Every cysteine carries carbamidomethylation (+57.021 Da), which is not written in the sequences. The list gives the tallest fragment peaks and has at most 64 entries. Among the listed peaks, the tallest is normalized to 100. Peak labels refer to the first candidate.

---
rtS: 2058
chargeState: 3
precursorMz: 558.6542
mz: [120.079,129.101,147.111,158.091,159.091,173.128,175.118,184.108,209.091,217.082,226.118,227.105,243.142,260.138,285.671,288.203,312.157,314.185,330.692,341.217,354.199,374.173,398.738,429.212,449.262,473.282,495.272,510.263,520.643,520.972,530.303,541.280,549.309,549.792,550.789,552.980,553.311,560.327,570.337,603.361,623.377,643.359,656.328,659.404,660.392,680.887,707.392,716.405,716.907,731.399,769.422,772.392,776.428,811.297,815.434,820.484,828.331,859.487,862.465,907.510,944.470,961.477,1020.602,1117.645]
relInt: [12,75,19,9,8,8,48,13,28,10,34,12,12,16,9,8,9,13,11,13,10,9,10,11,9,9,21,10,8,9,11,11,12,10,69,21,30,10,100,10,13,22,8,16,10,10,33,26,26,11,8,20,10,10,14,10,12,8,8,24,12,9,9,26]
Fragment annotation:
175.118  y1 +R
288.203  y2 +I
473.282  y4 +QG
570.337  y5 +P
285.671  y5^2
707.392  y6 +H
354.199  y6^2
820.484  y7 +I
907.510  y8 +S
1020.602  y9 +L
1117.645  y10 +P
623.377  y11^2 +K
680.887  y12^2 +D
716.405  y13^2 +A
243.142  b2 +NK
314.185  b3 +A
429.212  b4 +D
158.091  y1-NH3
553.311  y5-NH3
226.118  b2-NH3
552.980  prec-NH3^3
716.907  y13^2 iso1
Proposed sequence: NKADKPLSIHPQGIR
Estimated confidence: firm, 99%
Formula: C73H124N24O21
Precursor error: +2.1 ppm
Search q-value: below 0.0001
Source protein: Coagulation factor V (F5, P12259)
Residues: 104-118
Protein's organism: Homo sapiens
Order not shown by the fragments: N1-K2, Q12-G13

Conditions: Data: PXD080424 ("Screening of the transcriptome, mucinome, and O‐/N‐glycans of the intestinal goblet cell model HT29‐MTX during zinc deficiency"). This one is from Homo sapiens. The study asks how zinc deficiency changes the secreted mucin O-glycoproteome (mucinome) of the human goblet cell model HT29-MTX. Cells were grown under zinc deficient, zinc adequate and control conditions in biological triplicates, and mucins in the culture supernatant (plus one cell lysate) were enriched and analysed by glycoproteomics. The digesting enzyme was trypsin. MS2 spectra: HCD, acquired on Orbitrap Eclipse.